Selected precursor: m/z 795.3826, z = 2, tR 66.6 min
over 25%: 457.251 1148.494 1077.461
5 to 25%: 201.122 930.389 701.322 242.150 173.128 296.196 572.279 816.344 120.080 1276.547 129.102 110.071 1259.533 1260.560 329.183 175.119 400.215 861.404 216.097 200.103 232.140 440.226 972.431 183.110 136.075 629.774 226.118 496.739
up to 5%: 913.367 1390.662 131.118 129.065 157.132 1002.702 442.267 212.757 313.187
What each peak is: 175.119 (y1), 232.140 (y2), 457.251 (y4), 572.279 (y5), 701.322 (y6), 816.344 (y7), 930.389 (y8), 1077.461 (y9), 1148.494 (y10), 1276.547 (y11), 201.122 (b2), 442.267 (b4), 440.226 (y4-NH3), 913.367 (y8-NH3), 1259.533 (y11-NH3), 629.774 (y11-H2O 2+), 183.110 (b2-H2O), 296.196 (b3-H2O), 173.128 (a2), 200.103 (int. QA), 226.118 (int. PQ), 242.150 (int. IQ), 313.187 (int. IQA), 329.183 (int. SIQ), 400.215 (int. SIQA), 120.080 (imm F)
Peptide candidates:
- ISIQAFNDEDPQGR - very high
Mods: none
Monoisotopic mass: 1588.7481 Da
Share of listed intensity explained: 82%
Residues the ladder does not order: I1-S2, P11-Q12

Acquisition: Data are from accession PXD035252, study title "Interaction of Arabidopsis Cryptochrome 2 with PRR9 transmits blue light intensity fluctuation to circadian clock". Sample species: Arabidopsis thaliana. Conditions of this sample: genotype: PRR9:PRR9-GFP transgenic; material: seedlings; treatment: blue light 40 µmol m-2 s-1; time: 5 h blue light from ZT0 (ZT5); medium: MS medium with 3% sucrose; extract: GFP-Trap immunoprecipitation of PRR9-GFP, on-bead trypsin digest. The proteins had been digested by trypsin. The measurements used Orbitrap Fusion Lumos as the mass spectrometer and HCD for fragmentation.